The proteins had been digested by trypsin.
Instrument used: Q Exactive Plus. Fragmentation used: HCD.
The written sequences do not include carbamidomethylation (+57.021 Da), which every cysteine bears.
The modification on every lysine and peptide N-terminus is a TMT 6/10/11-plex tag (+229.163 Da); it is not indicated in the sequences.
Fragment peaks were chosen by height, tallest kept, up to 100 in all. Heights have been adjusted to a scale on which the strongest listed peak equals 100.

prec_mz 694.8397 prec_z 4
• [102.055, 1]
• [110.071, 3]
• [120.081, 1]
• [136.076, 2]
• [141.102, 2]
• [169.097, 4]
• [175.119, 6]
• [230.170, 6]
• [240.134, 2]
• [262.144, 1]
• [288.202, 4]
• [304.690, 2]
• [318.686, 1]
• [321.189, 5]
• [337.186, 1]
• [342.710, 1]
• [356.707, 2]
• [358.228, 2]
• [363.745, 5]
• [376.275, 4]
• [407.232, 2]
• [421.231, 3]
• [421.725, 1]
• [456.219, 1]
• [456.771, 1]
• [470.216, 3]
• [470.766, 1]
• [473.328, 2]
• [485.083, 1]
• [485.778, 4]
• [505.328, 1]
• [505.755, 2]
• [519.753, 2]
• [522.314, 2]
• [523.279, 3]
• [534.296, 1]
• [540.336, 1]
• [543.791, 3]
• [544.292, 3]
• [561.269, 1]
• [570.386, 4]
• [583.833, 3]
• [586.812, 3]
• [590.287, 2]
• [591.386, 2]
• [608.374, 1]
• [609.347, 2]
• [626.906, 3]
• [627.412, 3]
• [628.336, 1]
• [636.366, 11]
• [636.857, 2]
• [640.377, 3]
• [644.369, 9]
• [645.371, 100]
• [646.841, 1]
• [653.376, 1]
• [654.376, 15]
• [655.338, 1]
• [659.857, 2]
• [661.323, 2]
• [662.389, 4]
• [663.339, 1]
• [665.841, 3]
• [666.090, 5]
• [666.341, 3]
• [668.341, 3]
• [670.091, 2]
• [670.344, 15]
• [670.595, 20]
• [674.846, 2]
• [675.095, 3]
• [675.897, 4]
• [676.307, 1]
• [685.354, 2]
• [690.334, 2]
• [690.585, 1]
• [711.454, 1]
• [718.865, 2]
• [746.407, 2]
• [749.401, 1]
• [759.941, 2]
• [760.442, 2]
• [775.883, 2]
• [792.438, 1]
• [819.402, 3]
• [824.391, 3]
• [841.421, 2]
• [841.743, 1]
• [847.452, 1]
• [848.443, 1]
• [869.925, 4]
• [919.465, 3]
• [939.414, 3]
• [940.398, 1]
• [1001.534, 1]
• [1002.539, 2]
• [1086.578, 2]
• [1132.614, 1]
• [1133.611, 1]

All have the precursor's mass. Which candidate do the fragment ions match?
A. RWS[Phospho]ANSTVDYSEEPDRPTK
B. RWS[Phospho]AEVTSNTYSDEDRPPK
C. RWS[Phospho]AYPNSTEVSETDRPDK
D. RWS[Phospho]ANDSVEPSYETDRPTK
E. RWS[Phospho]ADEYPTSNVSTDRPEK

B
Count the b and y ions that match: 1 for A, 14 for B, 1 for C, 2 for D and 2 for E.

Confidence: 99%
Explained peaks: y1 (376.275) | y2 (473.328) | y3 (570.386) | y4(2+) (363.745) | y6(2+) (485.778) | y8(2+) (586.812) | y9(2+) (668.341) | y10(2+) (718.865) | y11(2+) (775.883) | y12(2+) (819.402) | y13(2+) (869.925) | y14(2+) (919.465) | b5(2+) (470.216) | b6(2+) (519.753) | y7-H2O(2+) (534.296) | b3-H3PO4(2+) (321.189) | b4-H3PO4(2+) (356.707) | b5-H3PO4(2+) (421.231) | b6-H3PO4(2+) (470.766) | b7-H2O(2+) (561.269) | prec-H3PO4(4+) (670.344) | prec-H2O(4+) (690.334) | prec-NH3(4+) (690.585) | immonium E (102.055) | immonium Y (136.076) | tag ion (230.170) | prec-H3PO4(4+) 13C (670.595)